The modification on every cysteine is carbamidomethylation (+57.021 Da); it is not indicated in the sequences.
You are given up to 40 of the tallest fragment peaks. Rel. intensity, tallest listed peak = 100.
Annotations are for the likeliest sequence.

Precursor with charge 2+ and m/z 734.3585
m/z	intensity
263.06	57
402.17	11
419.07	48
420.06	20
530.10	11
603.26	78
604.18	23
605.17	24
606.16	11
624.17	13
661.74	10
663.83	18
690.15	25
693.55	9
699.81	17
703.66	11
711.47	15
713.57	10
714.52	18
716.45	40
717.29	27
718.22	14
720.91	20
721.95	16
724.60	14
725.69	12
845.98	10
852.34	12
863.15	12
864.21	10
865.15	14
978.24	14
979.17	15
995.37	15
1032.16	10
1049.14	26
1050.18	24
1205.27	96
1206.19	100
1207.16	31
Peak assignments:
y2 +PF: 263.06
y3 +R: 419.07
y4 +W: 605.17
y6 +EM: 865.15
y7 +L: 978.24
b5: 603.26
b7 +EM: 863.15
b8 +W: 1049.14
b9 +R: 1205.27
b8-NH3: 1032.16
b5 iso1: 604.18
y4 iso1: 606.16
Best hit: NLDFLEMWRPF
Certainty: 0.98
Alternative assignments: -
Modified residues: none; Elemental formula: C70H98N16O17S; Precursor mass error: +0.5 ppm; Backbone bonds with an ion: 5 of 10; Precursor neutral mass: 1466.702 Da; Cleavage: one end was not made by the enzyme

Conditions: Protein cleavage by trypsin. The experiment used CID for fragmentation. Expect fragment mass errors of up to 0.5 m/z.